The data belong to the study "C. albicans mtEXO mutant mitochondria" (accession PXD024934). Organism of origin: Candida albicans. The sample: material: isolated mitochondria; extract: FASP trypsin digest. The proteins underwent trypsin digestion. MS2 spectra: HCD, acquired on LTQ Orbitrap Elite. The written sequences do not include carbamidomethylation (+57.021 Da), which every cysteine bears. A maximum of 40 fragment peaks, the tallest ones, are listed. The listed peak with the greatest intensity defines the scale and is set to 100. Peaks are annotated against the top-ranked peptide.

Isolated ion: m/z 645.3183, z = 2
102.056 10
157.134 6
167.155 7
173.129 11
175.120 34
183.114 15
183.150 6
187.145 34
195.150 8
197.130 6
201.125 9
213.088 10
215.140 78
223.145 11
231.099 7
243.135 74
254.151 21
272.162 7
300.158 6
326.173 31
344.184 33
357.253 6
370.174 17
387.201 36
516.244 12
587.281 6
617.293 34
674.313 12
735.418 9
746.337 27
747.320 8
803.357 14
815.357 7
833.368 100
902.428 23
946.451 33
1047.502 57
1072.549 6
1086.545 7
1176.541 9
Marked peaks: immonium E (102.056), y1 (175.120), PD internal (213.088), a2 (215.140), ET internal (231.099), b2 (243.135), b3-H2O (326.173), b3 (344.184), y3-NH3 (370.174), y3 (387.201), y4 (516.244), y5 (617.293), y6 (746.337), y7-H2O (815.357), y7 (833.368), y8 (946.451), y9 (1047.502), y10 (1176.541)
Possible identities: {"LETLSETEPDR": "99%"}
PTMs: none | Molecular formula: C53H88N14O23 | Theoretical neutral mass: 1288.6147 Da | Precursor mass error: +5.7 ppm | Explained intensity: 72% | Bonds covered: 9 of 10 | Protein match: Fumarate reductase (OSM2, Q5AKX2) | Location: 148-158 | Precursor neutral mass: 1288.622 Da | Stretches of unproven order: P9-D10
Likely co-fragmented peptide: VTAIVESPEGER/2 at m/z 643.84, with b2 (201.125), b3 (272.162), y5 (587.281), y6 (674.313), y7 (803.357), y8 (902.428), y10 (1086.545)